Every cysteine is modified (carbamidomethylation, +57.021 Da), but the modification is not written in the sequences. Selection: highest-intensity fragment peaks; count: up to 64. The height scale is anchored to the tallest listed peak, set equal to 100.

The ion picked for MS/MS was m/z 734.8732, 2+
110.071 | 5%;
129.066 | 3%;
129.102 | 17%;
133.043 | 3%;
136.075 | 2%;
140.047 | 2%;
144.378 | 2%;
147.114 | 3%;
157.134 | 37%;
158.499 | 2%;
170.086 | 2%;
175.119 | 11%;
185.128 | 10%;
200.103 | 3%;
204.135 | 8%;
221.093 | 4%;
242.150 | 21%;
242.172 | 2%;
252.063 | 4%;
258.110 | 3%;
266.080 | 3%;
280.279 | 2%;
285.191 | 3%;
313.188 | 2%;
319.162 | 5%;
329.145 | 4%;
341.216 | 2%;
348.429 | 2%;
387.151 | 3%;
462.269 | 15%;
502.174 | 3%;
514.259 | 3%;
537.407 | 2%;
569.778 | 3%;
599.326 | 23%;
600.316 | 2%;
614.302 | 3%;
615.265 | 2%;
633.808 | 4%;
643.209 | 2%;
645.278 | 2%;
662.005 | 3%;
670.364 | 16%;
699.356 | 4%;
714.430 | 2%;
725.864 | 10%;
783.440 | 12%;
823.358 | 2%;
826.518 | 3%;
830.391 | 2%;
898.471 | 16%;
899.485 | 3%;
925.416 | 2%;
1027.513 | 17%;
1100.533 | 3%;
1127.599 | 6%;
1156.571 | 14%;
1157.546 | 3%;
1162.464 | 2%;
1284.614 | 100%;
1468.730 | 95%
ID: AIGAEEDLAHSSIR
Probability: 99%
Mods: none
Mass error: +0.1 ppm
Explained intensity: 78%
Order not fixed by the main ion series: S11-I13
Peak annotations:
mz,ion
175.12,y1
462.27,y4
599.33,y5
670.36,y6
783.44,y7
898.47,y8
1027.51,y9
514.26,y9++
1156.57,y10
614.30,y11++
1284.61,y12
699.36,y13++
185.13,b2
242.15,b3
313.19,b4
569.78,y10-H2O++
633.81,y12-H2O++
157.13,a2
285.19,a4
725.86,parent-H2O++
1468.73,parent
129.07,internal GA
258.11,internal GAE
387.15,internal GAEE
110.07,imm H

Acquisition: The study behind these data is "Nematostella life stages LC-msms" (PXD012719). The sample was prepared from Nematostella vectensis. Digest: trypsin. Tandem mass spectra were obtained on Q Exactive. Processing: isotope clusters collapsed and converted to charge 1; other peaks left as measured.